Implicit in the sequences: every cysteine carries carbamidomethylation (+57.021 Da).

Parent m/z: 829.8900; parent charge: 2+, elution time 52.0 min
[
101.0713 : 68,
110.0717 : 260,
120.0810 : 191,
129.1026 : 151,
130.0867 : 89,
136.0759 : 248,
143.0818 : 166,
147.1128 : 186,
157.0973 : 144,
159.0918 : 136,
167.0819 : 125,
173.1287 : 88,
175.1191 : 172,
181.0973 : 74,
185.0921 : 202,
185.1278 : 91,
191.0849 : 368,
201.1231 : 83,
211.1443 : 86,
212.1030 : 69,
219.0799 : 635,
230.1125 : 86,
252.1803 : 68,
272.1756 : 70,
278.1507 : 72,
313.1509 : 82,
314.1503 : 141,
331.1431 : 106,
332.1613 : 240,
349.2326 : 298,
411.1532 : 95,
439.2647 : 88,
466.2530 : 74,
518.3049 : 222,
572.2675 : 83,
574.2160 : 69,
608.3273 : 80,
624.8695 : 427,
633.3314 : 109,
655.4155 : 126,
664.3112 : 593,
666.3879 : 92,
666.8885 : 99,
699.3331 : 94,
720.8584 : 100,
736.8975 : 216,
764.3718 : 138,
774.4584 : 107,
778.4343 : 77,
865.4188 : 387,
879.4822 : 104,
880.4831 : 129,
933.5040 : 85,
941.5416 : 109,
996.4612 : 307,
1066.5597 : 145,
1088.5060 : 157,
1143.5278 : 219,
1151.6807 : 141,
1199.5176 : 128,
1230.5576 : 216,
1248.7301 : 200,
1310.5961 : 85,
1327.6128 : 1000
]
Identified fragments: 147.1128 [y(1)], 518.3049 [y(4)], 633.3314 [y(5)], 764.3718 [y(6)], 865.4188 [y(7)], 996.4612 [y(8)], 1143.5278 [y(9)], 572.2675 [y(9)++], 1230.5576 [y(10)], 1327.6128 [y(11)], 664.3112 [y(11)++], 720.8584 [y(12)++], 219.0799 [b(2)], 332.1613 [b(3)], 129.1026 [y(1)-H2O], 130.0867 [y(1)-NH3], 1310.5961 [y(11)-NH3], 314.1503 [b(3)-H2O], 191.0849 [a(2)], 157.0973 [int(PS-CO)], 167.0819 [int(PS-H2O)], 185.0921 [int(PS)], 211.1443 [int(IP)], 101.0713 [Imm-Q], 120.0810 [Imm-F]
Best match: SMIPSFMTMDQSRK
Confidence: very strong, 99%
Formula: C69H115N19O22S3 | Precursor mass error: +1.7 ppm | Bonds covered: 10 of 13 | Taxon: Homo sapiens | Residues whose order the peaks leave open: S1-M2, Q11-R13

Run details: Species: Homo sapiens. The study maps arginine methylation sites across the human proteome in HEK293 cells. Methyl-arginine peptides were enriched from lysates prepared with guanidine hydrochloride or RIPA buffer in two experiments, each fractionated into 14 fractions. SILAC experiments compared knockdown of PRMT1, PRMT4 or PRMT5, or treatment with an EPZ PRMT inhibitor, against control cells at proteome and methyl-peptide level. Protease for the digest: trypsin. Fragmented by HCD.